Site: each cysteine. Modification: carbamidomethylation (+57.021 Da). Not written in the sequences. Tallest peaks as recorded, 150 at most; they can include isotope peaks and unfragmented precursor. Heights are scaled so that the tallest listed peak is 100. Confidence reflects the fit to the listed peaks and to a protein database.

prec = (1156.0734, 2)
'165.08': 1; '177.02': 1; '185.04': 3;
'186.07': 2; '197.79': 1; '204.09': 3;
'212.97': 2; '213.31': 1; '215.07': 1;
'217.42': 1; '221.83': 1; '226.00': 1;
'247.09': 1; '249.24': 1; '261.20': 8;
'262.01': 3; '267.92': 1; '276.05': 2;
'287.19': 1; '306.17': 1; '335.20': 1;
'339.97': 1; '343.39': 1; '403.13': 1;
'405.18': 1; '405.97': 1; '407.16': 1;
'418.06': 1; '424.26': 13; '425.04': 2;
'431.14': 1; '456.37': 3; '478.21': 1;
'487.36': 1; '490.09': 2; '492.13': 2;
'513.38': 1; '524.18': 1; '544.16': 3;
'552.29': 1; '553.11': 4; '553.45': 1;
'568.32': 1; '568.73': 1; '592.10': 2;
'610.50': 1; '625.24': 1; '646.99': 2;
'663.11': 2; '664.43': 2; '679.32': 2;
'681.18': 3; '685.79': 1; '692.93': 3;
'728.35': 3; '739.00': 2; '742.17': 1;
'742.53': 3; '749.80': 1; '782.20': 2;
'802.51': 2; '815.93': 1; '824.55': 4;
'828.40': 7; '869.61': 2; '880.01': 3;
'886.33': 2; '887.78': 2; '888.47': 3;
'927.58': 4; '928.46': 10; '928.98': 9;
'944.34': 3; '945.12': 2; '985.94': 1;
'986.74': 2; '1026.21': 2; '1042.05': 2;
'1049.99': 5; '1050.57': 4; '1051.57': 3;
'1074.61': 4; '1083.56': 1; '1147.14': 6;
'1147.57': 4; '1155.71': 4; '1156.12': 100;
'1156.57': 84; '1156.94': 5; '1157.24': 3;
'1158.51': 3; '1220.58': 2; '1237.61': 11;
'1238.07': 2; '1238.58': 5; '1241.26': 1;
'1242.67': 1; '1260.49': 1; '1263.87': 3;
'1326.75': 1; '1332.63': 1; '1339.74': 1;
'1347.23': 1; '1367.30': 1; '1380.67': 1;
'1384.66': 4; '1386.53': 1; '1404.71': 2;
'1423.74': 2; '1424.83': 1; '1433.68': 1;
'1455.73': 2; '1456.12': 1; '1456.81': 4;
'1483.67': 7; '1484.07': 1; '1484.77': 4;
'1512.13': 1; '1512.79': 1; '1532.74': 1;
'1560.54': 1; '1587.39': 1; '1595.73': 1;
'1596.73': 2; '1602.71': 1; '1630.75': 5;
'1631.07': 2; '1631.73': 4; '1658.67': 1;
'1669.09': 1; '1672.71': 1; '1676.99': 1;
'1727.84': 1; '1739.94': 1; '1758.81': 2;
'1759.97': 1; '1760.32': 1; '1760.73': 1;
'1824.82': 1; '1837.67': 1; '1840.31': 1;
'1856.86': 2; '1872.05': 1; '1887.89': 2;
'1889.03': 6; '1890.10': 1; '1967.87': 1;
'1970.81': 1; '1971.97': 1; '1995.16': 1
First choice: IVKDFREYADFVFQEYGGK
Certainty: 0.99
PTMs: none; Calculated monoisotopic mass: 2310.1321 Da; Precursor error: +0.1 ppm; Neutral mass: 2310.132 Da; Order not fixed by the main ion series: I1-V2, F5-E7, A9-D10, G18-K19
Peak assignments:
m/z 185.04: a2
m/z 204.09: y2
m/z 212.97: b2
m/z 261.20: y3
m/z 407.16: y4-NH3
m/z 424.26: y4
m/z 456.37: b4
m/z 553.11: y5
m/z 681.18: y6
m/z 828.40: y7
m/z 888.47: b7
m/z 927.58: y8
m/z 928.46: y15^2
m/z 985.94: y16^2
m/z 1049.99: y17^2
m/z 1074.61: y9
m/z 1147.14: parent-H2O^2
m/z 1220.58: b10-NH3
m/z 1237.61: b10
m/z 1242.67: y11-H2O
m/z 1260.49: y11
m/z 1384.66: b11
m/z 1423.74: y12
m/z 1424.83: y12 13C
m/z 1483.67: b12
m/z 1630.75: b13
m/z 1758.81: b14
m/z 1759.97: b14 13C
m/z 1887.89: b15
m/z 1970.81: y16
m/z 1971.97: y16 13C

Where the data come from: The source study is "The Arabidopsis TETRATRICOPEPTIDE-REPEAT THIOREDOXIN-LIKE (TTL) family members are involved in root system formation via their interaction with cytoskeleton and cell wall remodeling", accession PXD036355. The sample is from Arabidopsis thaliana. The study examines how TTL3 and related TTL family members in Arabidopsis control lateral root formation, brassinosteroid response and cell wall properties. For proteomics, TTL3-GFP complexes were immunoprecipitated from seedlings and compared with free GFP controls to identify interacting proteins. Sample details: material: seedlings (2-week-old); extract: anti-GFP immunoprecipitate. Cleaved with trypsin. Data acquired on Orbitrap Fusion. Expect fragment mass errors of up to 0.5 m/z.